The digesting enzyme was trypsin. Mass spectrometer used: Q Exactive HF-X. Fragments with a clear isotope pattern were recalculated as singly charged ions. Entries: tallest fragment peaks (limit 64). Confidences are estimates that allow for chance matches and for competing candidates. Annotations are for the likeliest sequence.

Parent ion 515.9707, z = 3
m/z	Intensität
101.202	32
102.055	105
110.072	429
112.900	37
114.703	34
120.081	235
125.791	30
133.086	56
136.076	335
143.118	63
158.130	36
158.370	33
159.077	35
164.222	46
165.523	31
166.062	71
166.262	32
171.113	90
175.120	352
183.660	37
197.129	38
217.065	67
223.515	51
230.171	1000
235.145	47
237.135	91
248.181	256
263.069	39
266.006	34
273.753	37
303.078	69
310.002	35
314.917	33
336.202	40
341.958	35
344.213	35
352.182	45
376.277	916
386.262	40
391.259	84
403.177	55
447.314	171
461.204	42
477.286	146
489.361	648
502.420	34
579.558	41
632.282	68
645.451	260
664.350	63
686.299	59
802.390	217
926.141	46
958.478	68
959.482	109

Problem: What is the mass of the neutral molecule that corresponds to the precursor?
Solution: Neutral mass: 1544.890 Da; formula: (m/z − 1.00728) × 3.

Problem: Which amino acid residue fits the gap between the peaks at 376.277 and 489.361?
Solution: The difference is 113.084, which corresponds to leucine or isoleucine (L/I), residue mass 113.084.

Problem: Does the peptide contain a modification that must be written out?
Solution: Yes, modified as follows: a TMT 6/10/11-plex tag on K12.

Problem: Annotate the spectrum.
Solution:
| m/z | ion |
|---|---|
| 376.28 | y1 +K(tmt) |
| 489.36 | y2 +I |
| 645.45 | y4 +GV |
| 403.18 | b3 +DMR |
| 632.28 | b5 +QT |
| 802.39 | b7 +VA |
| 958.48 | b9 +VG |
| 230.17 | intact tag |

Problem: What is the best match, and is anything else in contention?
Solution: DMRQTVAVGVIK(tmt)
ID confidence: almost certain

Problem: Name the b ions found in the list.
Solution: b3, b5, b7 and b9.

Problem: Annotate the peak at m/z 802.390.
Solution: Peak at m/z 802.390, assigned b7: the first 7 residues (DMRQTVA), charge 1+.